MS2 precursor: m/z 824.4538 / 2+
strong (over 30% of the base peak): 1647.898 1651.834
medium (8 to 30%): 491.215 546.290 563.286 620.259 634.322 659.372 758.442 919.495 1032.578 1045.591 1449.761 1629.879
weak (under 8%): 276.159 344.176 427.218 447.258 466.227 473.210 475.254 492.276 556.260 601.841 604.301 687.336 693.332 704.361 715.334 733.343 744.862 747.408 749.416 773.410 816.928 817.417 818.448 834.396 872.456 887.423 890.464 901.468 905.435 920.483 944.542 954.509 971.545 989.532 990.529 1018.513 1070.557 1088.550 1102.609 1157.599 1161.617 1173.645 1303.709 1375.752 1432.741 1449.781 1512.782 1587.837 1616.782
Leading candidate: VVFEQTK[Carboxymethyl]VIADNVK
Reliability: 0.75
Also possible: none of these (0.25)
Measured neutral mass: 1646.893 Da
Fragment matches: y5 at 546.29 | y6 at 659.37 | y7 at 758.44 | y8 at 944.54 | y9 at 1045.59 | y12 at 1449.76 | b4 at 475.25 | b6 at 704.36 | b7 at 890.46 | b8 at 989.53 | b9 at 1102.61 | b10 at 1173.65 | y12-NH3 at 1432.74 | b6-NH3 at 687.34 | b7-H2O at 872.46 | a4 at 447.26 | parent at 1647.90

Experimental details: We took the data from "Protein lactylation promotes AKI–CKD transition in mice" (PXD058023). Source organism: Mus musculus. The sample: material: kidney. The proteins had been digested by trypsin. Tandem mass spectra were obtained on timsTOF Pro. The peak lists were processed by MaxQuant, which moves fragments of known charge to their 1+ m/z.